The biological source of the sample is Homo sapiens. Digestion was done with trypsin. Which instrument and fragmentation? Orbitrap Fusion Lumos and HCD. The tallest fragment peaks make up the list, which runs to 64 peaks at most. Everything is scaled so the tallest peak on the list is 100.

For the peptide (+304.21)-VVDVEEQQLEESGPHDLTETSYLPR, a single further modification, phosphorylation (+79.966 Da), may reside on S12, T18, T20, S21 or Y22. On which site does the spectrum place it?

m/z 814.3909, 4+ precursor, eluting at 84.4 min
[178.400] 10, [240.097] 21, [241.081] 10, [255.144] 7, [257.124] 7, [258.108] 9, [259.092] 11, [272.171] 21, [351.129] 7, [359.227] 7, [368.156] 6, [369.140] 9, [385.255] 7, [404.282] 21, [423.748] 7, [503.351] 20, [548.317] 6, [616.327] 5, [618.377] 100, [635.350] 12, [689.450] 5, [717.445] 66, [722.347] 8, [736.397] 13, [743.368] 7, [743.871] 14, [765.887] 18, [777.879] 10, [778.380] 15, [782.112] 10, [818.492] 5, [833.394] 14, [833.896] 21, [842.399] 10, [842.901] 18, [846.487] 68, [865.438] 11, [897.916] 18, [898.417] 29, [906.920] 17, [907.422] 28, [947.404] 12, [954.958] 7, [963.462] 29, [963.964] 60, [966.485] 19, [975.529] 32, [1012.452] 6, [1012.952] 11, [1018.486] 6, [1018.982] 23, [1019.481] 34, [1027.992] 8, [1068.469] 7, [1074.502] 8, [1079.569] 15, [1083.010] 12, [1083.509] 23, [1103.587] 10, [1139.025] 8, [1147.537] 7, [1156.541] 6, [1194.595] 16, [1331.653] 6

S12 is the modified position, so the peptide reads (+304.21)-VVDVEEQQLEES(+79.97)GPHDLTETSYLPR. Fits S12, not T18: y8 at 966.485, y9 at 1079.569 and y10 at 1194.595. There is a fit between y8 at 966.485, y9 at 1079.569 and y10 at 1194.595 and S12, and none between y8 at 966.485, y9 at 1079.569 and y10 at 1194.595 and T20. S12, not S21, is consistent with y8 at 966.485, y9 at 1079.569 and y10 at 1194.595.

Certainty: near certain
Marked peaks: 240.097: EQ-18 internal | 241.081: EE-18 internal | 255.144: y2-17 | 257.124: QQ internal | 258.108: EQ internal | 259.092: EE internal | 272.171: y2 | 385.255: y3 | 404.282: b1 | 503.351: b2 | 548.317: y4 | 618.377: b3 | 635.350: y5 | 689.450: a4 | 717.445: b4 | 736.397: y6 | 743.368: y13^2+ | 777.879: y14-98^2+ | 778.380: y14-98^2+ isotope | 818.492: a5 | 842.399: y15-98^2+ | 842.901: y15-98^2+ isotope | 846.487: b5 | 865.438: y7 | 906.920: y16-98^2+ | 907.422: y16-98^2+ isotope | 947.404: y16-17^2+ | 963.462: y17-98^2+ | 963.964: y17-98^2+ isotope | 966.485: y8 | 975.529: b6 | 1012.452: y17^2+ | 1012.952: y17^2+ isotope | 1079.569: y9 | 1103.587: b7 | 1194.595: y10 | 1331.653: y11